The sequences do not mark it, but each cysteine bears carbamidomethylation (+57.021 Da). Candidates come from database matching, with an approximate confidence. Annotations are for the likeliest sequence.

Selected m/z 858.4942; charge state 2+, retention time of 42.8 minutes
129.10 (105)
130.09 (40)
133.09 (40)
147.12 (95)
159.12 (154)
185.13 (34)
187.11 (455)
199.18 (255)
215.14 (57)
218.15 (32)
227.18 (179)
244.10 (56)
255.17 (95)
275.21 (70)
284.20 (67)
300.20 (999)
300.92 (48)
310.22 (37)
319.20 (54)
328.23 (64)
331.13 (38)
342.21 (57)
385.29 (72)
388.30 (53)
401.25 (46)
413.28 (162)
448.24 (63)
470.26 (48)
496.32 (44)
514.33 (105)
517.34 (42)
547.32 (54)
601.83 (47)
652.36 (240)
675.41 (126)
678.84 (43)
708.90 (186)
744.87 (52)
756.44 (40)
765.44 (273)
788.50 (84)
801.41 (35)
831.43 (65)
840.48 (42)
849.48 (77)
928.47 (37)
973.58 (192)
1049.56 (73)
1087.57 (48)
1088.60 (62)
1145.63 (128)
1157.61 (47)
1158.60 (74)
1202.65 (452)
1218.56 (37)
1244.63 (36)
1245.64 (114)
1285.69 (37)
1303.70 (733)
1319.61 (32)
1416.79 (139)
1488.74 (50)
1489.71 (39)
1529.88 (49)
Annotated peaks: 147.12: y(1) +K, 275.21: y(2) +K, 388.30: y(3) +L, 517.34: y(4) +E, 675.41: y(6) +GT, 788.50: y(7) +L, 973.58: y(9) +GQ, 1145.63: y(11) +GN[Deamidated], 1202.65: y(12) +G, 601.83: y(12)++, 1303.70: y(13) +T, 652.36: y(13)++, 1416.79: y(14) +I, 708.90: y(14)++, 1529.88: y(15) +L, 765.44: y(15)++, 187.11: b(2) +SV, 300.20: b(3) +L, 413.28: b(4) +I, 514.33: b(5) +T, 129.10: y(1)-H2O, 130.09: y(1)-NH3, 1285.69: y(13)-H2O, 756.44: y(15)-H2O++, 496.32: b(5)-H2O, 159.12: a(2), 385.29: a(4), 199.18: int(LI-CO), 215.14: int(IT), 227.18: int(LI), 310.22: int(LIT-H2O), 328.23: int(LIT), 331.13: int(TGGN[Deamidated])
Peptide: SVLITGGN[Deamidated]GQLGTELKK, probability 99%
Calculated monoisotopic mass: 1714.9465 Da
Intensity explained: 78%
Backbone bonds with an ion: 12 of 16
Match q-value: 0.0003
Neutral mass: 1714.974 Da
Order not fixed by the main ion series: S1-V2, G7-N8, G9-Q10, G12-T13

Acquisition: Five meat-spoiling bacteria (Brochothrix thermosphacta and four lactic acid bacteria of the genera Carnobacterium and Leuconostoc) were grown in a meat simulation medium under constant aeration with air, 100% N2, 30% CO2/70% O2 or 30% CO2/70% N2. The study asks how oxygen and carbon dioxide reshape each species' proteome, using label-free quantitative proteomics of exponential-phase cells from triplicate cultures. Digestion enzyme: trypsin. Mass spectrometer: Q Exactive HF-X. Fragmentation method: HCD.